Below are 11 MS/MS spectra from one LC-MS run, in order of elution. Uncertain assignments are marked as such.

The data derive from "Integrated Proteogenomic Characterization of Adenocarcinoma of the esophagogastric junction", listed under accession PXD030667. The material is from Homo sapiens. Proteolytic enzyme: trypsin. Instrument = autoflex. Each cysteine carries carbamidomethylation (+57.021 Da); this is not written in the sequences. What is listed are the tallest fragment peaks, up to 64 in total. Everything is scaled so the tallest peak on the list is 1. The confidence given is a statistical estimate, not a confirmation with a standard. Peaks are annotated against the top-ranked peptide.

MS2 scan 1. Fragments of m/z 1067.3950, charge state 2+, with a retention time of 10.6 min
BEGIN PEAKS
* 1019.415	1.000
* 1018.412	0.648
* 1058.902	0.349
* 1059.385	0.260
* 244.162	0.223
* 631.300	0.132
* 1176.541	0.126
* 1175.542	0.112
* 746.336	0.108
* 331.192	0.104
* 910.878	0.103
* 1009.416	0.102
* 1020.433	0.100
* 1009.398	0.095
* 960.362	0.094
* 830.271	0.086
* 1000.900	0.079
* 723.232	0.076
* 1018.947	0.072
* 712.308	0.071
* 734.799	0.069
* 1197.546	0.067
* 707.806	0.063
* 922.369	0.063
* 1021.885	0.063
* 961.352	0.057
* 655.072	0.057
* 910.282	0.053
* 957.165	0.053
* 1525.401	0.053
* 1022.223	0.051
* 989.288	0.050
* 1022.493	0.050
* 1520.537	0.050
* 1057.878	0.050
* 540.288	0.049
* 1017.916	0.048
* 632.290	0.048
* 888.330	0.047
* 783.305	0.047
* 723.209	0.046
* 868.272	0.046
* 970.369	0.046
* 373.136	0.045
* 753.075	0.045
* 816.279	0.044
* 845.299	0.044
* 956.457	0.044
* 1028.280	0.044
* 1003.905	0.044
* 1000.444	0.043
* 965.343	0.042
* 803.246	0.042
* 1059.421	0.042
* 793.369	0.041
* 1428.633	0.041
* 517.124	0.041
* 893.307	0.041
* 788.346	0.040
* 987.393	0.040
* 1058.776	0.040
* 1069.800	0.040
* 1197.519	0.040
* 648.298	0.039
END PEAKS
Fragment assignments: 244.16 [y2], 331.19 [y3], 631.30 [y6], 723.23 [b7], 746.34 [y7], 783.31 [y15-H2O++], 893.31 [b17-H2O++], 1018.41 [parent-H3PO4++], 1058.90 [parent-NH3++], 1428.63 [y14-H3PO4]
Candidate: TDCSSGDAS[Phospho]RPSSDNADSPK, probability 0.30 / TDCSSGDASRPSS[Phospho]DNADSPK, probability 0.25 / TDCSSGDASRPS[Phospho]SDNADSPK, probability 0.20 / T[Phospho]DCSSGDASRPSSDNADSPK, probability 0.10
The doubt is over which residue is modified.

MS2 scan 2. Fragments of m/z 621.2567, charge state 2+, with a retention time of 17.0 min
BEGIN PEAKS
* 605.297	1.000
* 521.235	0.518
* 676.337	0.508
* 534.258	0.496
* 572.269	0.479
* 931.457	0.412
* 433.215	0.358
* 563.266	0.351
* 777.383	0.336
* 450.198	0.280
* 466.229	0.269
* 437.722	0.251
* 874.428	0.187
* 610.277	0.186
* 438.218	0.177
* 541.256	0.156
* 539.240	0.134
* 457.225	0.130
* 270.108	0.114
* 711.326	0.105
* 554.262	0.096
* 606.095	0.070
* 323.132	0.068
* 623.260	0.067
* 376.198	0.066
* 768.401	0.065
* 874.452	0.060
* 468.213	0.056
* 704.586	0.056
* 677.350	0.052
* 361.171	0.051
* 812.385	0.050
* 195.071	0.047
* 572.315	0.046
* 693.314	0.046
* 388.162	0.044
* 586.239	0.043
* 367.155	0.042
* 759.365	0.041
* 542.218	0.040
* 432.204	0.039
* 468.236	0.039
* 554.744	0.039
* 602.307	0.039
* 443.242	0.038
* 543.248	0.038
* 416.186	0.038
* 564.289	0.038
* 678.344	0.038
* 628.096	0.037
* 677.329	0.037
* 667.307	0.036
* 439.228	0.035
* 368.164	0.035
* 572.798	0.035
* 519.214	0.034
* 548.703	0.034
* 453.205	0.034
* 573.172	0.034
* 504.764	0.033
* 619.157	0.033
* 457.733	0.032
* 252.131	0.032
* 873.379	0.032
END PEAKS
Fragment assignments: 270.11 [b3-H3PO4], 367.16 [b4-H3PO4], 376.20 [y3], 416.19 [y4-NH3], 433.22 [y4], 437.72 [y9++], 457.23 [y10-H2O++], 466.23 [y10++], 468.21 [b5-H3PO4], 534.26 [y5], 539.24 [b6-H3PO4], 572.27 [parent-H3PO4++], 605.30 [y6], 610.28 [b7-H3PO4], 676.34 [y7], 711.33 [b8-H3PO4], 759.37 [y8-H2O], 777.38 [y8], 874.43 [y9], 931.46 [y10]
Candidate: [Acetyl]-S[Phospho]TGPTAATGSNR, probability 0.75 / [Acetyl]-ST[Phospho]GPTAATGSNR, probability 0.20
The doubt is over which residue is modified.

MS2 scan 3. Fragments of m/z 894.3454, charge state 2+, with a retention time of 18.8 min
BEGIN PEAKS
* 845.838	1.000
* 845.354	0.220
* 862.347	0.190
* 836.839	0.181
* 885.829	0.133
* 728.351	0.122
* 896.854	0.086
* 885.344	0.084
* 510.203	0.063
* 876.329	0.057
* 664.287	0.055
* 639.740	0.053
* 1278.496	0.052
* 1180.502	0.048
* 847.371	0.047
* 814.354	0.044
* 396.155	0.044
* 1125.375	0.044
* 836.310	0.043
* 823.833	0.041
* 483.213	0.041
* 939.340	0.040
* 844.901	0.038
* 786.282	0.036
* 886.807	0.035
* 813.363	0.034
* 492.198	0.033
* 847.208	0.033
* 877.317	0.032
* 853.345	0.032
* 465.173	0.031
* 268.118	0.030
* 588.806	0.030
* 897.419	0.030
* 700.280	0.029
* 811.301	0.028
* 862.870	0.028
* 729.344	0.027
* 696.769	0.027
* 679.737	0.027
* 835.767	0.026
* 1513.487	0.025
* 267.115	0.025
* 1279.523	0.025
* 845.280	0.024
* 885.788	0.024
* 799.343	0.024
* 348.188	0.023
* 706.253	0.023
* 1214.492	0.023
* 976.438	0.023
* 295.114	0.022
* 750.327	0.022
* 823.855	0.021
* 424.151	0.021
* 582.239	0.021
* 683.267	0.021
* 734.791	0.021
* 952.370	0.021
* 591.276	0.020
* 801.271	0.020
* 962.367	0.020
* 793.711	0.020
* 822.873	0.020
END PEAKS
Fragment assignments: 267.12 [a2], 295.11 [b2], 396.16 [b3], 492.20 [b4-H2O], 510.20 [b4], 639.74 [y11++], 696.77 [y12++], 728.35 [y6], 836.31 [b7], 845.35 [parent-H3PO4++], 862.35 [parent-CH4SO++], 876.33 [b8-NH3], 885.34 [parent-H2O++], 885.83 [parent-NH3++], 952.37 [y8], 962.37 [b9-H3PO4], 1180.50 [y11-H3PO4], 1214.49 [y11-CH4SO], 1278.50 [y11]
Candidate: M[Oxidation]FTNPDNGS[Phospho]PAM[Oxidation]THR, probability 0.90
Modified residues: oxidation on M1, phosphorylation on S9 and oxidation on M12
Formula: C69H107N22O28PS2

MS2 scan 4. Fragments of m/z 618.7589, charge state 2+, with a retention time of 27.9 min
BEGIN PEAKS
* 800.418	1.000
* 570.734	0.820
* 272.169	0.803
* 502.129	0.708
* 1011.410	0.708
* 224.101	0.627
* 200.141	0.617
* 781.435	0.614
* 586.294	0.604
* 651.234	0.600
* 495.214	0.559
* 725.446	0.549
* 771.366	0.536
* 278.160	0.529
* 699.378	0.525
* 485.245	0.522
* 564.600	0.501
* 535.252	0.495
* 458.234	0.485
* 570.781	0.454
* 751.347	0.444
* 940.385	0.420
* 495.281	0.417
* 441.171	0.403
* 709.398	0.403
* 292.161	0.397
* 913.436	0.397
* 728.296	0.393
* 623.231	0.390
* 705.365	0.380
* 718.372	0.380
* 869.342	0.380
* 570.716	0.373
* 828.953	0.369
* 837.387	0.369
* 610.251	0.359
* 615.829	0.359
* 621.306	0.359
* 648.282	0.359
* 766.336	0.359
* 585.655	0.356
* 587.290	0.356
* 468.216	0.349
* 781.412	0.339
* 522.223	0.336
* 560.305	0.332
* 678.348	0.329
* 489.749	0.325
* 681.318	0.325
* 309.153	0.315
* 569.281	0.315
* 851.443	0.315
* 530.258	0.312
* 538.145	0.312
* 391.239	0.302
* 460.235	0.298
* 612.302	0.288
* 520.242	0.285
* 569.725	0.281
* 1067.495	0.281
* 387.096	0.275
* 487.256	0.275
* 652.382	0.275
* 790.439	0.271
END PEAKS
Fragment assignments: 272.17 [y2], 458.23 [y4], 538.15 [b5], 586.29 [y5], 610.25 [parent-NH3++], 651.23 [b6], 681.32 [b7-H3PO4], 699.38 [y6], 800.42 [y7]
Candidate: [Gln->pyro-Glu]-QSAS[Phospho]TLQGEPR, probability 0.60 / [Gln->pyro-Glu]-QS[Phospho]ASTLQGEPR, probability 0.35
The doubt is over which residue is modified.

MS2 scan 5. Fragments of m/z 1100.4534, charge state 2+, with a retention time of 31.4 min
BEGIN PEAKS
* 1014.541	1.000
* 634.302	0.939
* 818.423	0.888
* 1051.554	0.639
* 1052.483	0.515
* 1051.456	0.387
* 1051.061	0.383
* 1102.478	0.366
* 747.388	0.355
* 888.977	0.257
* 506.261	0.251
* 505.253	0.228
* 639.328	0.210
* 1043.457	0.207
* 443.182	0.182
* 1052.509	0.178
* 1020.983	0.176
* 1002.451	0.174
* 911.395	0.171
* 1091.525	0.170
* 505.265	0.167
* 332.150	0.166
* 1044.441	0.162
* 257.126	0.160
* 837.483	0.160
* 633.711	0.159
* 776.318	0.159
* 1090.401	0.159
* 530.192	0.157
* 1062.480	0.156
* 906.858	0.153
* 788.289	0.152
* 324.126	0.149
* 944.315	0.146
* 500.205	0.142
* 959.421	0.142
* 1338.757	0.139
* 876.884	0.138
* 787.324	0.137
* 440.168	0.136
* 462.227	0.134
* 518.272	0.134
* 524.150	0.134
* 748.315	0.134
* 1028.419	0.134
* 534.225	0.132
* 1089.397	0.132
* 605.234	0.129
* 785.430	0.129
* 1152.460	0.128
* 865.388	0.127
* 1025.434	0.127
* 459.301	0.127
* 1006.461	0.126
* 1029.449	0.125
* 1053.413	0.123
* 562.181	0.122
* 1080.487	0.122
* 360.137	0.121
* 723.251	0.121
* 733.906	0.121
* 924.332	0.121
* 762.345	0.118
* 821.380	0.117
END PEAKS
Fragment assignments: 360.14 [int EET], 443.18 [b4], 500.21 [b5], 505.27 [y4], 634.30 [y5], 747.39 [y6], 818.42 [y7], 1014.54 [y9], 1051.46 [parent-H3PO4++]
Candidate: GEQQGS[Phospho]M[Oxidation]ENEPVALEETQK, probability 0.90
Modified residues: phosphorylation on S6 and oxidation on M7
Formula: C85H139N24O40PS

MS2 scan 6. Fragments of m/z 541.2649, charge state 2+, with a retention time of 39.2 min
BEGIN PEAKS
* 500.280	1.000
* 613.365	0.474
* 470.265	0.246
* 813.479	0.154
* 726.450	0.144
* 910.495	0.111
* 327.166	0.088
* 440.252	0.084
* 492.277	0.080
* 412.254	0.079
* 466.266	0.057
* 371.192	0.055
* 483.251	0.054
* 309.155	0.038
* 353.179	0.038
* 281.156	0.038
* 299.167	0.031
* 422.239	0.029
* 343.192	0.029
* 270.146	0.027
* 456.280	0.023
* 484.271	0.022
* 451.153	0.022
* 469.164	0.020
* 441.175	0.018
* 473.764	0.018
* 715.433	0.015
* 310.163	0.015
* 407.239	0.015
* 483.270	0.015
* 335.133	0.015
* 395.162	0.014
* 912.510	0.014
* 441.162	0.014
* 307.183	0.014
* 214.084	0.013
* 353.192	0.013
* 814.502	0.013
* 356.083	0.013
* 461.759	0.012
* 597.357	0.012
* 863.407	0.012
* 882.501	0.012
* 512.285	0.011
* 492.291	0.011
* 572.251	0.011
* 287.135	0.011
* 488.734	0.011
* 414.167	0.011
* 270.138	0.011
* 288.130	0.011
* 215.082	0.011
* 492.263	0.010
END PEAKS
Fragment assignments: 287.14 [y2-NH3], 307.18 [y5++], 356.08 [b3], 371.19 [b4-H3PO4], 407.24 [y7++], 441.18 [a4], 451.15 [b4-H2O], 469.16 [b4], 483.25 [y4-NH3], 484.27 [b5-H3PO4], 492.28 [parent-H3PO4++], 500.28 [y4], 613.37 [y5], 726.45 [y6], 813.48 [y7], 882.50 [y8-H3PO4]
Candidate: TS[Phospho]SIIPVER, probability 0.70 / T[Phospho]SSIIPVER, probability 0.30
The doubt is over which residue is modified.

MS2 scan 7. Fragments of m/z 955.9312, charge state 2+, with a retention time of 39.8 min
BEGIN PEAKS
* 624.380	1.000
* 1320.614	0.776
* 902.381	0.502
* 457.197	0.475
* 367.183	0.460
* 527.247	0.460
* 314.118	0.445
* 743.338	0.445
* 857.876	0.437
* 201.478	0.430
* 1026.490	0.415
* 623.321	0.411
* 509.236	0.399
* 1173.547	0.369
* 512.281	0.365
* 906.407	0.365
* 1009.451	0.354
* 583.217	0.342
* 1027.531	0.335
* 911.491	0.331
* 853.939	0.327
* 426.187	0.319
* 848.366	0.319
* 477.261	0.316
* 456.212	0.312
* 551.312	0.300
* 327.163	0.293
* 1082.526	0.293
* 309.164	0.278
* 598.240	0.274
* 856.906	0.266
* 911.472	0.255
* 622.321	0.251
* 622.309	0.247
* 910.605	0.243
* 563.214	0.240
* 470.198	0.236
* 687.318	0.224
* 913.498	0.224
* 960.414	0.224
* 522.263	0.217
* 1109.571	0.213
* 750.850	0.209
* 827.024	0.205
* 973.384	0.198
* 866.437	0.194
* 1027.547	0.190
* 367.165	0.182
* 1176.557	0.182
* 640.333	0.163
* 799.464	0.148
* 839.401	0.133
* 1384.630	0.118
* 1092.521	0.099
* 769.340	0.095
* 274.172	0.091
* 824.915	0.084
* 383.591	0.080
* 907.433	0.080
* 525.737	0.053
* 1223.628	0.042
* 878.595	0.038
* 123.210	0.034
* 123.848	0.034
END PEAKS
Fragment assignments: 327.16 [b3], 456.21 [b4], 509.24 [b5-H2O], 527.25 [b5], 622.32 [b6-H2O], 624.38 [y6-H3PO4], 640.33 [b6], 769.34 [b7-H2O], 848.37 [y15-NH3++], 902.38 [b8], 911.49 [y9-H3PO4], 1009.45 [y9], 1173.55 [y11-H3PO4], 1320.61 [y12-CH4SO], 1384.63 [y12]
Candidate: TPQEAIM[Oxidation]DGTEIAVS[Phospho]PR, probability 0.90
Modified residues: oxidation on M7 and phosphorylation on S15
Formula: C76H128N21O32PS

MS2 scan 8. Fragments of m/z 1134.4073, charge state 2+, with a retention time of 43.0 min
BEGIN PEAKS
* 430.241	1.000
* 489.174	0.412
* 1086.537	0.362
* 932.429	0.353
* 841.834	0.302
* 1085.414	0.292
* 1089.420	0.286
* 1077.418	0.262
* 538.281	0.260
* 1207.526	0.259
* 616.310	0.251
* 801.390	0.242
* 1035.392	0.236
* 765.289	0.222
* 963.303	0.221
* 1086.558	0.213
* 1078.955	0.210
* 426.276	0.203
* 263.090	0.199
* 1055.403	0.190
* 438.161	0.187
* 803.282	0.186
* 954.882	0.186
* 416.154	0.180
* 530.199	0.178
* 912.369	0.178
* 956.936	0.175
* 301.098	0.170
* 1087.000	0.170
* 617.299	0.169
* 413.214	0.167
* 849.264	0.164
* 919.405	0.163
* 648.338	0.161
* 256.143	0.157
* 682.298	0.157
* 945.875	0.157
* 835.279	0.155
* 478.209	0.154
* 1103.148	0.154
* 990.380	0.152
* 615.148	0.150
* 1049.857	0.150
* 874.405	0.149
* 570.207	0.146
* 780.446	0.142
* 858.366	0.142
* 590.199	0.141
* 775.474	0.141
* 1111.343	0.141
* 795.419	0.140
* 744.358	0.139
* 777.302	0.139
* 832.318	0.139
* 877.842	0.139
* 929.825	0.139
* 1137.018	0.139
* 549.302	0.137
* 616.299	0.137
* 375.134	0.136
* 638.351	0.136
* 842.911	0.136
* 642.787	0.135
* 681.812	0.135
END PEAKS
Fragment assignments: 413.21 [y3-NH3], 430.24 [y3], 489.17 [b5-H3PO4], 616.31 [y5], 744.36 [y6], 801.39 [y7], 803.28 [b8-H3PO4], 832.32 [y15-H2O++], 932.43 [y8], 954.88 [y18-H3PO4++], 963.30 [b9-H3PO4], 1085.41 [parent-H3PO4++], 1207.53 [y11]
Candidate: TCSAS[Phospho]PGCCGSMMGQDAPWK, probability 0.75 / T[Phospho]CSASPGCCGSMMGQDAPWK, probability 0.10
The doubt is over which residue is modified.

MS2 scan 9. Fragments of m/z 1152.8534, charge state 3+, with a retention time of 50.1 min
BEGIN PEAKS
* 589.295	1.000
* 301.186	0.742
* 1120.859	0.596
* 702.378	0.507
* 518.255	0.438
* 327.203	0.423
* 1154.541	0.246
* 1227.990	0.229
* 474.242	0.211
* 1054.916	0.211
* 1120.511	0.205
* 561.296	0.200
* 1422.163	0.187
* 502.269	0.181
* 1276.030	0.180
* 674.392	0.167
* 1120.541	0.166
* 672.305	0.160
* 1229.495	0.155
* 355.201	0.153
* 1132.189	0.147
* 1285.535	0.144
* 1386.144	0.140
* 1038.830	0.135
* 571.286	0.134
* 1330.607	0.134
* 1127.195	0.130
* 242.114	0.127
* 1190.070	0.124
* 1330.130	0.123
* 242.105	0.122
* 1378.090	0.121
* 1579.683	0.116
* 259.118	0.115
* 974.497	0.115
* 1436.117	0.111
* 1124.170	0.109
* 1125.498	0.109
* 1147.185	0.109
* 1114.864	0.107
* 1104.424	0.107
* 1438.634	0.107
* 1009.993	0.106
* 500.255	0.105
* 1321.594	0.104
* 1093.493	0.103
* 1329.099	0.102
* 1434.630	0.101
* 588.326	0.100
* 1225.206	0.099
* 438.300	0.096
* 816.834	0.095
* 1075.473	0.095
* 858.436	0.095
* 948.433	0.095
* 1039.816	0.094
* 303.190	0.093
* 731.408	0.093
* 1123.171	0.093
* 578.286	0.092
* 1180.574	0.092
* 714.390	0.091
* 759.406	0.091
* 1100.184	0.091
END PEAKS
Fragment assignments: 242.11 [b3], 301.19 [y3], 327.20 [a4], 355.20 [b4], 500.26 [b5-H2O], 502.27 [int PGLYA], 518.26 [b5], 571.29 [b6-H2O], 589.30 [b6], 702.38 [b7], 731.41 [a8], 759.41 [b8], 1009.99 [y18-H3PO4++], 1147.19 [parent-NH3+++], 1154.54 [y20-H3PO4++], 1180.57 [b11], 1329.10 [y23-H3PO4++], 1378.09 [y23++], 1434.63 [y24++]
Candidate: SPGLYAIGYEECIERPLS[Phospho]PHM[Oxidation]EQSSLDPGK, probability 0.40 / SPGLYAIGYEECIERPLSPHM[Oxidation]EQSS[Phospho]LDPGK, probability 0.25 / SPGLYAIGYEECIERPLSPHM[Oxidation]EQS[Phospho]SLDPGK, probability 0.25
The doubt is over which residue is modified.

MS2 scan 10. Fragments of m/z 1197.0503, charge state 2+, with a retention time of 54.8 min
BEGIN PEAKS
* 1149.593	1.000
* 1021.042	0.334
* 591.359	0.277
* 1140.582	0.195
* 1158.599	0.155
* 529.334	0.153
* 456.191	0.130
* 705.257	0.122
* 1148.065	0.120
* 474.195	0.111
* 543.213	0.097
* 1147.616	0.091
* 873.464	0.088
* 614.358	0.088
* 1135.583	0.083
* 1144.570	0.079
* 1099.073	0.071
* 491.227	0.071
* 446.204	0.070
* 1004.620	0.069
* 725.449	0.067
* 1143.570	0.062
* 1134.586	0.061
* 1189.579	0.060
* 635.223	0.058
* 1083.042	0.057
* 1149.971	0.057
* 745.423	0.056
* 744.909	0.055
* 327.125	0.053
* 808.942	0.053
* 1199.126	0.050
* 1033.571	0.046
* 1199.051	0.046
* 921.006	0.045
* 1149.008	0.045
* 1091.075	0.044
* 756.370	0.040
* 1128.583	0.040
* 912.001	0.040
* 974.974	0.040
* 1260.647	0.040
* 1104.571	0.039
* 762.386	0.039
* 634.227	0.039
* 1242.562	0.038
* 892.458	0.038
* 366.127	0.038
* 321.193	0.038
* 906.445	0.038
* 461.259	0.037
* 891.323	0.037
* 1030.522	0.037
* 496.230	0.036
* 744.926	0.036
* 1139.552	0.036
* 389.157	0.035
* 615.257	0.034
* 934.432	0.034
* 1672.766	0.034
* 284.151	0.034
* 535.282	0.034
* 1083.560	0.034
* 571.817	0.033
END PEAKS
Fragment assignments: 327.13 [b3], 446.20 [a4], 456.19 [b4-H2O], 474.20 [b4], 529.33 [y5], 634.23 [b5], 705.26 [b6], 725.45 [y7], 892.46 [y8], 1004.62 [y10-H3PO4], 1148.07 [parent-H3PO4++]
Candidate: [Gln->pyro-Glu]-QQSFCAKPPPS[Phospho]PLS[Phospho]PVPSVVK, probability 0.90
Modified residues: cyclisation to pyroglutamate on the N-terminus, phosphorylation on S11 and phosphorylation on S14
Formula: C102H163N25O35P2S

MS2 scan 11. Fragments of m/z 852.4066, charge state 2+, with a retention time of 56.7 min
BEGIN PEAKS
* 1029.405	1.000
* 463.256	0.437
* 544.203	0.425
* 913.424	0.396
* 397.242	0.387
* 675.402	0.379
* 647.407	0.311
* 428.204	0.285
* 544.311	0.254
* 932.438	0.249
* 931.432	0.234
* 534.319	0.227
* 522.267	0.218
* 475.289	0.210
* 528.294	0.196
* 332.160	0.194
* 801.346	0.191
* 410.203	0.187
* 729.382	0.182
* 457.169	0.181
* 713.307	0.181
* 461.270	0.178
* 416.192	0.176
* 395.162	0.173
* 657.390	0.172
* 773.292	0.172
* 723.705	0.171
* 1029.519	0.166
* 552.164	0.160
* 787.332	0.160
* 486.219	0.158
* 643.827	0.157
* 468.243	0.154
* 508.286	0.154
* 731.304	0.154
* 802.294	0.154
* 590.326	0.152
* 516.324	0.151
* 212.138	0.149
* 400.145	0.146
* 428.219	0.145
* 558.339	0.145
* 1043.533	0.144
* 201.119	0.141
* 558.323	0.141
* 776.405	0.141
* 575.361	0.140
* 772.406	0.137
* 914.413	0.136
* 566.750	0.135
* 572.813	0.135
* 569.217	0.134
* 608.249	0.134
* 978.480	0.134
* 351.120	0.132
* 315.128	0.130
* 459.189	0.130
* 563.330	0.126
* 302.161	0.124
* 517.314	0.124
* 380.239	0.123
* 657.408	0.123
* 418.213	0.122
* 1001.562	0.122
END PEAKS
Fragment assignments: 201.12 [y2-H3PO4], 397.24 [b4-H2O], 400.15 [y3], 457.17 [y4], 486.22 [int PDSSV], 544.20 [y5], 544.31 [b5-H2O], 647.41 [a6], 657.39 [b6-H2O], 675.40 [b6], 931.43 [y10-H3PO4], 932.44 [y10-H3PO4 iso1], 1029.41 [y10], 1043.53 [b10-H2O]
Candidate: VLTTFLPDSSVSGTS[Phospho]L, probability 0.65 / VLTTFLPDSSVSGT[Phospho]SL, probability 0.20
The doubt is over which residue is modified.